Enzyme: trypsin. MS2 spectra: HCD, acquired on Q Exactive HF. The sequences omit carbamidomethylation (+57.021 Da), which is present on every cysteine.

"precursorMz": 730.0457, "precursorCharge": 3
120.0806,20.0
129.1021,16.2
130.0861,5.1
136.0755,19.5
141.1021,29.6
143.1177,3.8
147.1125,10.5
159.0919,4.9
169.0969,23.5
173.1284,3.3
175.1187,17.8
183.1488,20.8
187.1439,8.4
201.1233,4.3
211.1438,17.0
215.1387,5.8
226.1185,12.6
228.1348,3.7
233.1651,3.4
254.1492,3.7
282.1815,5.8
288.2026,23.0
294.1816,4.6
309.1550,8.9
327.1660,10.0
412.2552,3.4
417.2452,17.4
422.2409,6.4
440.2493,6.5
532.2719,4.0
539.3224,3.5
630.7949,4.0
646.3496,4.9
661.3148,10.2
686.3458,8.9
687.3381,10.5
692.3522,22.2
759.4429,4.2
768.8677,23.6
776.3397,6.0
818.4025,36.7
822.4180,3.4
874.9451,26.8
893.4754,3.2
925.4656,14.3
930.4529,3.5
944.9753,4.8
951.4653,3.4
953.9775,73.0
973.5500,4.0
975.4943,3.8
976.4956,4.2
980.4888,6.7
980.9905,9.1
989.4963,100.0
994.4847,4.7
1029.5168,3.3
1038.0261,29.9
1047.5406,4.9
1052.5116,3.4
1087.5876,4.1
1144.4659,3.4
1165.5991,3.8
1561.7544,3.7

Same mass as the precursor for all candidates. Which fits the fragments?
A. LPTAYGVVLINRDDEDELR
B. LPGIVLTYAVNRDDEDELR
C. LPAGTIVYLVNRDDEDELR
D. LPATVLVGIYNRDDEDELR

Answer: C (LPAGTIVYLVNRDDEDELR).

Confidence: very high, 99%
Ion assignments: 989.50 = y17^2 | 953.98 = y16^2 | 818.40 = y13^2 | 1038.03 = y18^2 | 141.10 = int. PA-CO | 874.95 = y14^2 | 768.87 = y12^2 | 169.10 = int. PA | 288.20 = y2 | 692.35 = y18^3 | 183.15 = a2 | 136.08 = immonium Y | 175.12 = y1 | 417.25 = y3 | 211.14 = b2 | 925.47 = y15^2 | 226.12 = int. PAG | 687.34 = y11^2 | 661.31 = y5 | 327.17 = int. PAGT | 980.99 = y17-NH3^2 | 187.14 = int. TI-CO | 980.49 = y17-H2O^2 | 440.25 = b5 | 422.24 = b5-H2O | 776.34 = y6 | 282.18 = b3 | 215.14 = int. TI | 944.98 = y16-H2O^2 | 630.79 = y10^2 | 532.27 = y4 | 412.26 = a5 | 1029.52 = y18-NH3^2